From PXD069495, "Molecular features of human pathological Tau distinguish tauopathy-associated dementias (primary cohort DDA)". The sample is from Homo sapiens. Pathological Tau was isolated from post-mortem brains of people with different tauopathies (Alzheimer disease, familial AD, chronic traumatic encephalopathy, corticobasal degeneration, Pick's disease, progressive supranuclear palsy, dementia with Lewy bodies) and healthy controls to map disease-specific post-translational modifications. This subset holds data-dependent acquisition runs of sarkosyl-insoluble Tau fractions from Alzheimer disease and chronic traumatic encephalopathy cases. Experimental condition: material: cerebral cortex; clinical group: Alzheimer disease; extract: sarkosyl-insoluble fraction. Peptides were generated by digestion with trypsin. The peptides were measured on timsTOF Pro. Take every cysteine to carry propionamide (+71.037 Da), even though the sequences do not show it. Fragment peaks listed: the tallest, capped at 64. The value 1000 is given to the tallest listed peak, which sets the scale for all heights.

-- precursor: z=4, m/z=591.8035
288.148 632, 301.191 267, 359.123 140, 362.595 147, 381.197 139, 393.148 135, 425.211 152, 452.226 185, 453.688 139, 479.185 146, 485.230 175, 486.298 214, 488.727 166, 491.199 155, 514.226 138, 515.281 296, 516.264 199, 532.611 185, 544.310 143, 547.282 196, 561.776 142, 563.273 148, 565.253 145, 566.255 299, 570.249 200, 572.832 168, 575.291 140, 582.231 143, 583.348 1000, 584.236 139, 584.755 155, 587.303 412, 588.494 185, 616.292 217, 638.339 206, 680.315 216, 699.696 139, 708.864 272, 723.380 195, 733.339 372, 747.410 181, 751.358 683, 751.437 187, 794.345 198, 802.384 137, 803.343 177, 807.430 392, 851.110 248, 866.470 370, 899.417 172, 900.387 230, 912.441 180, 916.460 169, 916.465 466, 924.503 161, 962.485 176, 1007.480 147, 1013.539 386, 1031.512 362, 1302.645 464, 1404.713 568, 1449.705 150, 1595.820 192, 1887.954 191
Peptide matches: {"APHWTSAPLTEASAHSHPPEIK": 0.90}
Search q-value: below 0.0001 | From protein: Microtubule-associated protein 2 (MAP2, P11137) | Measured neutral mass: 2363.185 Da
What each peak is:
ion	m/z
y(5)	583.348
b(7)	751.358
b(3)-H2O	288.148
y(12)	1302.645
y(11)^2	587.303
y(7)	807.430
b(7)-H2O	733.339
b(6)	680.315
y(4)	486.298
y(15)-H2O	1595.820